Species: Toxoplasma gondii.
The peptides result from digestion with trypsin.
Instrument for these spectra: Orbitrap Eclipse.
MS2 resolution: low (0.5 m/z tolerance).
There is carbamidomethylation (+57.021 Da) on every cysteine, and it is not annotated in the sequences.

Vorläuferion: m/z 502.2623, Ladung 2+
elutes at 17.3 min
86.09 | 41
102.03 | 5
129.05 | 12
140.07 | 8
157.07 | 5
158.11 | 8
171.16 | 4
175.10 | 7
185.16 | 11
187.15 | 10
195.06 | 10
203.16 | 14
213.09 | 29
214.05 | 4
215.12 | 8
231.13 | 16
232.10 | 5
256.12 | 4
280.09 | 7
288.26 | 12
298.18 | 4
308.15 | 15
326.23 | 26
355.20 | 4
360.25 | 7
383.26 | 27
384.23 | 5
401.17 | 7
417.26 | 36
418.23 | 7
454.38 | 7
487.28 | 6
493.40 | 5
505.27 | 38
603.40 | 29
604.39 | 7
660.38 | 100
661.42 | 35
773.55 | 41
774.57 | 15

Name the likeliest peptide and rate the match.
ETLGVSGGAGR (secure, 99%)

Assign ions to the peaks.
86.09: imm. L/I, 102.03: a1, 157.07: y1-H2O, 158.11: y1-NH3, 175.10: y1, 203.16: a2, 213.09: b2-H2O, 215.12: y2-NH3, 231.13: b2, 326.23: b3-H2O, 360.25: y4, 383.26: b4-H2O, 401.17: b4, 417.26: y5, 418.23: y5 13C, 487.28: y6-NH3, 493.40: parent-H2O^2, 603.40: y7, 604.39: y7 13C, 660.38: y8, 661.42: y8 13C, 773.55: y9, 774.57: y9 13C

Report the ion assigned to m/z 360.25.
It is y4 at m/z 360.25: the last 4 residues (GAGR), charge 1+.

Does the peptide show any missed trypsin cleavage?
It has none.